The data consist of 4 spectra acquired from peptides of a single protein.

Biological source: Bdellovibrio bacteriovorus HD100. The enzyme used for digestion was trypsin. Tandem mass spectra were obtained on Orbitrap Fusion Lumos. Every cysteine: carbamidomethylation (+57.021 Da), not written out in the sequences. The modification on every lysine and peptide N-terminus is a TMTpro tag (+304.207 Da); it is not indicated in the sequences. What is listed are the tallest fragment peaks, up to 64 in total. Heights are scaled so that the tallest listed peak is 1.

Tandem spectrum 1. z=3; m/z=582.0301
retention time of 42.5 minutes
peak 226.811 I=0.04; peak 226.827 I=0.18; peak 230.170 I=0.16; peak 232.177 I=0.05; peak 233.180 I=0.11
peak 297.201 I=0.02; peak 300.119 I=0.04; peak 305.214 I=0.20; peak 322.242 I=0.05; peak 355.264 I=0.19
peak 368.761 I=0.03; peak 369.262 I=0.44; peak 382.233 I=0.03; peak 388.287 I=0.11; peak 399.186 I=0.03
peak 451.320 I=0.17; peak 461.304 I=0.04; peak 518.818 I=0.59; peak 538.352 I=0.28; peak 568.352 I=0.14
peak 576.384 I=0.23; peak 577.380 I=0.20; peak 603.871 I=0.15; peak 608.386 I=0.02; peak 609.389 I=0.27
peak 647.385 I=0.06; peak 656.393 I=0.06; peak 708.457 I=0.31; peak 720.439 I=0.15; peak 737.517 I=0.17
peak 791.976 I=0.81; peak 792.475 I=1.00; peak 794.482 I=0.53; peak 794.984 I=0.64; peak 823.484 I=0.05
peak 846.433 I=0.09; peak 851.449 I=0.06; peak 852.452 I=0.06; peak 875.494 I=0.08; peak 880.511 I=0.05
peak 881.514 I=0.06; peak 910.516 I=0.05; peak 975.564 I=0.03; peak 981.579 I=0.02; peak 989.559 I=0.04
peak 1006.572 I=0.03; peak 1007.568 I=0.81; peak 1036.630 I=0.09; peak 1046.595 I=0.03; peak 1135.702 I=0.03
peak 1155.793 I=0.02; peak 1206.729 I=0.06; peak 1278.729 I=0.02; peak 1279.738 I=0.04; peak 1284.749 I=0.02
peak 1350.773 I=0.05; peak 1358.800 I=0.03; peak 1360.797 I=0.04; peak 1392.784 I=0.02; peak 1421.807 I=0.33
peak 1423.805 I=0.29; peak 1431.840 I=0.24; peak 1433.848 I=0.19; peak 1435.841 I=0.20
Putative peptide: KPSDVASK - near certain, 99%
Fragment assignments: 300.119 = int. PSD, 305.214 = intact tag, 369.262 = b1(2+), 399.186 = int. PSDV, 451.320 = y1, 461.304 = b3(2+), 518.818 = b4(2+), 538.352 = y2, 568.352 = b5(2+), 603.871 = b6(2+), 609.389 = y3, 647.385 = b7(2+), 708.457 = y4, 737.517 = b1, 823.484 = y5, 910.516 = y6, 989.559 = y7-H2O, 1007.568 = y7, 1036.630 = b4, 1135.702 = b5, 1206.729 = b6

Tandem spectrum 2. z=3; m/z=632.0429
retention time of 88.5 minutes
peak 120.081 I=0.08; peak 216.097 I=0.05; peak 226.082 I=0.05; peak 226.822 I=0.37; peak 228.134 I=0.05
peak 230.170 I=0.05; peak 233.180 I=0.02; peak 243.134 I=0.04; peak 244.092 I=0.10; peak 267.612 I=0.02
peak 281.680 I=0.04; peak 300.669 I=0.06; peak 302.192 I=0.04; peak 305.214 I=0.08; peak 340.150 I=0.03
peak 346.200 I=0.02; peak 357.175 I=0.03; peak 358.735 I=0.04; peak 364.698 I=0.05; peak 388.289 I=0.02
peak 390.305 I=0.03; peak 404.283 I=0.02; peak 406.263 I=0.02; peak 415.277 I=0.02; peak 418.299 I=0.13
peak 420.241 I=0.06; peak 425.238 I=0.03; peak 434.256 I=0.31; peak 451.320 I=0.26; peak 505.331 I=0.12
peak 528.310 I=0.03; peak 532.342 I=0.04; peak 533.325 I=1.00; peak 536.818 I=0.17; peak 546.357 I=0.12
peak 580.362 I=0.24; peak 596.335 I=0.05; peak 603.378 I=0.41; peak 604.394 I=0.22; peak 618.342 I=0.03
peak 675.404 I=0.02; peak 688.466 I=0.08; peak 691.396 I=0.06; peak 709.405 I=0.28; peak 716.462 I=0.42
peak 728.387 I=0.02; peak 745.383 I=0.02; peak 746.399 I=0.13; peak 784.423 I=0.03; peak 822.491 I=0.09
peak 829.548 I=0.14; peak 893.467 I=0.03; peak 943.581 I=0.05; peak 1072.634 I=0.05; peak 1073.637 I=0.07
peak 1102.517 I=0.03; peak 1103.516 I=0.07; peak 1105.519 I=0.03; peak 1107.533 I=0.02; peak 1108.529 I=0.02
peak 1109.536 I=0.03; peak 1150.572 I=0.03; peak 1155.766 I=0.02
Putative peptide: IQGLLNELEEK - near certain, 99%
Fragment assignments: 281.680 = y2-H2O(2+), 305.214 = intact tag, 346.200 = y3-H2O(2+), 357.175 = int. LNE, 390.305 = a1, 418.299 = b1, 451.320 = y1, 546.357 = b2, 580.362 = y2, 603.378 = b3, 688.466 = a4, 691.396 = y3-H2O, 709.405 = y3, 716.462 = b4, 822.491 = y4, 829.548 = b5, 943.581 = b6, 1072.634 = b7, 1073.637 = b7 M+1

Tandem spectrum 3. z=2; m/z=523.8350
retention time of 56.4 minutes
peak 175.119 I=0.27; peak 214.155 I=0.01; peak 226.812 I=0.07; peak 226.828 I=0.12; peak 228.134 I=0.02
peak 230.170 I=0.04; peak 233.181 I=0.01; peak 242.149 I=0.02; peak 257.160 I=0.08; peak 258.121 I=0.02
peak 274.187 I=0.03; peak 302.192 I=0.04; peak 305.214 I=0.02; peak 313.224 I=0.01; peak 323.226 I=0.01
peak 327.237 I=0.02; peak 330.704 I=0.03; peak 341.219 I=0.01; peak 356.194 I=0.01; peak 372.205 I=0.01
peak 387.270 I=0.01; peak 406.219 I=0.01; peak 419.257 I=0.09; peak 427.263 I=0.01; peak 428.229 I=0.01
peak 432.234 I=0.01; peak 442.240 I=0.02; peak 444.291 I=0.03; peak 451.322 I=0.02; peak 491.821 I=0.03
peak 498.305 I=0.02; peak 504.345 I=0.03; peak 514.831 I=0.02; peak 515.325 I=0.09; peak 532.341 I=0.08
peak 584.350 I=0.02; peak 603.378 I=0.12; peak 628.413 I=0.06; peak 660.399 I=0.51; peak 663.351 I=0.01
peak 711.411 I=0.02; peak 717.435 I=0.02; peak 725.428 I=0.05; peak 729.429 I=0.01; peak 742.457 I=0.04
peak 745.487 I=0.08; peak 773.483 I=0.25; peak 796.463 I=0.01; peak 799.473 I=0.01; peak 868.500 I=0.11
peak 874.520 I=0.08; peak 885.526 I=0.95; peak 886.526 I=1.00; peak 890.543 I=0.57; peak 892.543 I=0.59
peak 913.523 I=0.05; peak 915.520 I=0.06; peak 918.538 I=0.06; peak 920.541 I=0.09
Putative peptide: NLAGIVR - near certain, 99%
Fragment assignments: 175.119 = y1, 242.149 = int. LAG, 257.160 = y2-NH3, 274.187 = y2, 305.214 = intact tag, 341.219 = int. AGIV, 387.270 = y3, 419.257 = b1, 427.263 = y4-NH3, 444.291 = y4, 498.305 = y5-NH3, 504.345 = a2, 514.831 = p-H2O(2+), 515.325 = y5, 532.341 = b2, 603.378 = b3, 628.413 = y6, 660.399 = b4, 745.487 = a5, 773.483 = b5

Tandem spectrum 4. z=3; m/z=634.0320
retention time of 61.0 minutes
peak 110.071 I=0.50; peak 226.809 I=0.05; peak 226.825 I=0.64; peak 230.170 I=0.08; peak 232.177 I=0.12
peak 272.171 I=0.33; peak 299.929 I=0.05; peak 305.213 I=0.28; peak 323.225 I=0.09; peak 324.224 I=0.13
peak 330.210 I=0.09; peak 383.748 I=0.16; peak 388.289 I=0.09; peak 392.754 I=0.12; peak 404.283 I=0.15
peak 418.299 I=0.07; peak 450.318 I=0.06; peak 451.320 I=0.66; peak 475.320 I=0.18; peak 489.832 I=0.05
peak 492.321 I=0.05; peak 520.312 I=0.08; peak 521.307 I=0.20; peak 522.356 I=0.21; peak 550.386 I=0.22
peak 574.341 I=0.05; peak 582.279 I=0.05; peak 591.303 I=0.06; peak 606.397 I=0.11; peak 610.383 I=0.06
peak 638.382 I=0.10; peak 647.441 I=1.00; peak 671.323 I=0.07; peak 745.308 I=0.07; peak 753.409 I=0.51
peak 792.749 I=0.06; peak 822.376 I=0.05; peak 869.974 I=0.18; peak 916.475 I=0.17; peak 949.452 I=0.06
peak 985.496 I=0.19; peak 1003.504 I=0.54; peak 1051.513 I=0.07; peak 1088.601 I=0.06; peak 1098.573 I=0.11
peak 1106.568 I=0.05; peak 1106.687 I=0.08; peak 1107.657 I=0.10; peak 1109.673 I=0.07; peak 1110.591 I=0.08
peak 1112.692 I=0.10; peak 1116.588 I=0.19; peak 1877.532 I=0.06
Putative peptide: VAYDYSIHPVK - near certain, 99%
Fragment assignments: 110.071 = immonium H, 305.213 = intact tag, 324.224 = y3(2+), 392.754 = y4(2+), 404.283 = b1, 451.320 = y1, 475.320 = b2, 550.386 = y2, 574.341 = y7(2+), 610.383 = a3, 638.382 = b3, 647.441 = y3, 753.409 = b4, 916.475 = b5, 985.496 = b6-H2O, 1003.504 = b6, 1088.601 = a7, 1098.573 = b7-H2O, 1116.588 = b7

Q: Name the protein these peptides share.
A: Uncharacterized protein (Bd2680, Q6MJT8).